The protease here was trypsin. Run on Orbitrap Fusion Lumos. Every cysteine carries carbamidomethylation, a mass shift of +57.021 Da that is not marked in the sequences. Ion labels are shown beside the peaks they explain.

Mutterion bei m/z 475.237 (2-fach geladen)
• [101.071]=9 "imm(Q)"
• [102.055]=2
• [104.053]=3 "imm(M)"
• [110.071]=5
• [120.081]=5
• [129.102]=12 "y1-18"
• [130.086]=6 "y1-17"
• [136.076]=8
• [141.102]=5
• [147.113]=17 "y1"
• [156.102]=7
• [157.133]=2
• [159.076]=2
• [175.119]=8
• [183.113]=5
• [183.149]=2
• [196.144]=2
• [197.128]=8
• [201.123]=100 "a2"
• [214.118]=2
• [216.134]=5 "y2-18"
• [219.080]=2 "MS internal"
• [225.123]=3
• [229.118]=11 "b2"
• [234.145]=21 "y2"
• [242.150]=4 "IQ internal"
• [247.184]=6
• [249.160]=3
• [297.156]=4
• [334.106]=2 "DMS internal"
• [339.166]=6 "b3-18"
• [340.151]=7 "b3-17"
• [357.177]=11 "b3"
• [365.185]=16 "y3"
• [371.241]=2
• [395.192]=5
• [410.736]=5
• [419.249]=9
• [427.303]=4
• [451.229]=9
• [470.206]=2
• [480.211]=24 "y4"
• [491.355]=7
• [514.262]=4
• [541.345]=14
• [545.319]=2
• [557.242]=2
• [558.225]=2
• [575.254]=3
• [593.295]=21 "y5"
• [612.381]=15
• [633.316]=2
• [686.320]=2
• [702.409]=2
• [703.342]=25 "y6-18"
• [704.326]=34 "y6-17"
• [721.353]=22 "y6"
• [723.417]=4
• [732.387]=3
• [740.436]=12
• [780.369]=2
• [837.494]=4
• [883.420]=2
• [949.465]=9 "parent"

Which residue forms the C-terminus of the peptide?
The residue is lysine (K).

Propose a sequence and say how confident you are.
DIQIDMSK - 0.99

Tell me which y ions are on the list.
y1, y2, y3, y4, y5 and y6.

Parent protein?
Glutamate dehydrogenase (g.30546, A0A1B6F7Z4, Cuerna arida), residues 467 to 474 (shared; other genes: 1).